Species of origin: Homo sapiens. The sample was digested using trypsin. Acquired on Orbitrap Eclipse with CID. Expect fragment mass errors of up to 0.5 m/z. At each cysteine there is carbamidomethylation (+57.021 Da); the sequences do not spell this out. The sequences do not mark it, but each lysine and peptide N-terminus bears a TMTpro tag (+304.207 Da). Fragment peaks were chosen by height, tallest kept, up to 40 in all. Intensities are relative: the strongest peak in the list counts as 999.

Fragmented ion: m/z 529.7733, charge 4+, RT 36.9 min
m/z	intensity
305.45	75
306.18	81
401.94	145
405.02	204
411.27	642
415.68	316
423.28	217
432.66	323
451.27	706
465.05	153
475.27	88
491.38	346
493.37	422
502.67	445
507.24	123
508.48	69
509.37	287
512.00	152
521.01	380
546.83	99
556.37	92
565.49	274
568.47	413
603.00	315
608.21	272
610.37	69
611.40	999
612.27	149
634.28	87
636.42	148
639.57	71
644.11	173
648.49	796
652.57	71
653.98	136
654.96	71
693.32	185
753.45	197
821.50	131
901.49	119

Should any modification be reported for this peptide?
No modification to report.

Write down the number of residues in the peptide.
Peptide length = 12 residues.

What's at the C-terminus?
Lysine, i.e. K.

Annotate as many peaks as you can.
y2++ at 306.18, y4++ at 411.27, b4++ at 415.68, b8+++ at 432.66, y1 at 451.27, b1 or b9+++ at 465.05, y9+++ at 475.27, b10+++ at 502.67, b7++ at 568.47, y7++ at 608.21, y2 at 611.40, y2 isotope at 612.27, y8++ at 644.11, b8++ at 648.49, b3 at 693.32, b10++ at 753.45, y4 at 821.50, b5 at 901.49

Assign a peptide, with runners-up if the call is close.
CLDHAPHCPLCK [firm]

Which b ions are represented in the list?
b3, b4, b5, b7, b8 and b10.

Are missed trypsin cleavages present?
The peptide contains none.

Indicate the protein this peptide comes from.
LON peptidase N-terminal domain and RING finger protein 2 (LONRF2, Q1L5Z9), residues 476 to 487.

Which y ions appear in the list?
y1, y2, y4, y7, y8 and y9.